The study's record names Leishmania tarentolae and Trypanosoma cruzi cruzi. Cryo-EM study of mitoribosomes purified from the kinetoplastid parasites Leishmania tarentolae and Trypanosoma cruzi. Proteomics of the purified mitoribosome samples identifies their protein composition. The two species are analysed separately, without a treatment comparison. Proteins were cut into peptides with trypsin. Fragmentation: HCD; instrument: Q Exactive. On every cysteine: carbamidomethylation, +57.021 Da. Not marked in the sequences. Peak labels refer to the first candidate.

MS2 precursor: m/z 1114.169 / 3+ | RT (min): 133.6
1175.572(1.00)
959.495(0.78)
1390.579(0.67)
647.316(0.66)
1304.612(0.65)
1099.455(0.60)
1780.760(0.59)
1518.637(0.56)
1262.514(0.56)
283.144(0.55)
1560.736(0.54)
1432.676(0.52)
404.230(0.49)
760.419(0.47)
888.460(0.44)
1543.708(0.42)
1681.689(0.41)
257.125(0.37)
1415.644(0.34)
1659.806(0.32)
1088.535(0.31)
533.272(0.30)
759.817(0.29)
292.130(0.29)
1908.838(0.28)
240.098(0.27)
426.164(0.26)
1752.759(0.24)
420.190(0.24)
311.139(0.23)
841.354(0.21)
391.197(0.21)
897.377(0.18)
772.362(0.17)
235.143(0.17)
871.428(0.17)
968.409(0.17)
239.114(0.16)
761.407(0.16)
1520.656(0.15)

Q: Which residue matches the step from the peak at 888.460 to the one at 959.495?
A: It works out to 71.035, which fits alanine (A) (residue mass 71.037).

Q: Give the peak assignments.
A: 404.230 = y3; 533.272 = y4; 647.316 = y5; 888.460 = y7; 959.495 = y8; 1088.535 = y9; 1175.572 = y10; 1304.612 = y11; 1432.676 = y12; 1560.736 = y13; 1659.806 = y14; 311.139 = b2; 426.164 = b3; 897.377 = b7; 968.409 = b8; 1099.455 = b9; 1262.514 = b10; 1390.579 = b11; 1518.637 = b12; 759.817 = b12²⁺; 1681.689 = b13; 841.354 = b13²⁺; 1780.760 = b14; 1908.838 = b15; 871.428 = y7-NH3; 1415.644 = y12-NH3; 1543.708 = y13-NH3; 772.362 = y13-NH3²⁺; 283.144 = a2; 257.125 = int(QQ); 292.130 = int(YQ); 391.197 = int(QYV); 420.190 = int(YQQ)

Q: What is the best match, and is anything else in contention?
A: YFDADERAMYQQYVQQESEAQLNEWAK, 0.99

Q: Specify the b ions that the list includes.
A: b2, b3, b7, b8, b9, b10, b11, b12, b13, b14 and b15.

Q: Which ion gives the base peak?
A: The signal at m/z 1175.572 is annotated y10: the last 10 residues (SEAQLNEWAK), charge 1+.

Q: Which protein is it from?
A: Uncharacterized protein (LtaPh_2719700, A0A640KKQ5, Leishmania tarentolae), residues 738 to 764.